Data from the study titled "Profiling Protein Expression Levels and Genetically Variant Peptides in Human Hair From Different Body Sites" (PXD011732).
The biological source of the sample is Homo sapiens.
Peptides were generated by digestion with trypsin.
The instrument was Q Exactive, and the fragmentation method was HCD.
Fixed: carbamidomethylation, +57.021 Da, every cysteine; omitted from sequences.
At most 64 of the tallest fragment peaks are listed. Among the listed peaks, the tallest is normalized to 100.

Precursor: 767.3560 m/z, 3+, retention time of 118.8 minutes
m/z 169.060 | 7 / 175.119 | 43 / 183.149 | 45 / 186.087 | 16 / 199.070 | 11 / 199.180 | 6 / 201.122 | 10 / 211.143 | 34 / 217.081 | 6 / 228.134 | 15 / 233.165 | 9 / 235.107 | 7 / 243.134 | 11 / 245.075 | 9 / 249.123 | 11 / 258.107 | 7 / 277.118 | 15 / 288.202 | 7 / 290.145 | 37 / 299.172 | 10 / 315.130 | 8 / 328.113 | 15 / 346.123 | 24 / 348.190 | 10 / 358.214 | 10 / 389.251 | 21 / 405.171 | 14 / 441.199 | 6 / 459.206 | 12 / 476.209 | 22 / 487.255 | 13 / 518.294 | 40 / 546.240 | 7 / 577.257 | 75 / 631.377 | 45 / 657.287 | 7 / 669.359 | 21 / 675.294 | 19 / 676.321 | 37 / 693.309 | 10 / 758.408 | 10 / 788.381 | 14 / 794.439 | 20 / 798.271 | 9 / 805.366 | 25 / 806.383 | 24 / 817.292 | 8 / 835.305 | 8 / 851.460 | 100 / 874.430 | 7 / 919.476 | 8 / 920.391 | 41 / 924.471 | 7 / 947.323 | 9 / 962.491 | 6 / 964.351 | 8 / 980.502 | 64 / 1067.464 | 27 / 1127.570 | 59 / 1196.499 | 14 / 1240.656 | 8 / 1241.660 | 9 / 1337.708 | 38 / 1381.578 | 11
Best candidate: N(+0.98)TEISFILGQEFDEVTADDR
Confidence in the match: very high
Mods: deamidation on N1 | Elemental formula: C99H150N24O39 | Monoisotopic mass: 2299.0492 Da | Share of listed intensity explained: 42% | Bonds covered: 17 of 19 | Protein's organism: Homo sapiens
Annotation: {"175.119": "y1", "199.070": "b2-H2O", "217.081": "b2", "290.145": "y2", "299.172": "int. LGQ", "315.130": "int. GQE", "328.113": "b3-H2O", "346.123": "b3", "348.190": "int. ISF", "405.171": "y3", "441.199": "b4-H2O", "459.206": "b4", "476.209": "y4", "546.240": "b5", "577.257": "y5", "675.294": "b6-H2O", "676.321": "y6", "693.309": "b6", "788.381": "b7-H2O", "805.366": "y7", "806.383": "b7", "919.476": "b8", "920.391": "y8", "1067.464": "y9", "1196.499": "y10", "1381.578": "y12"}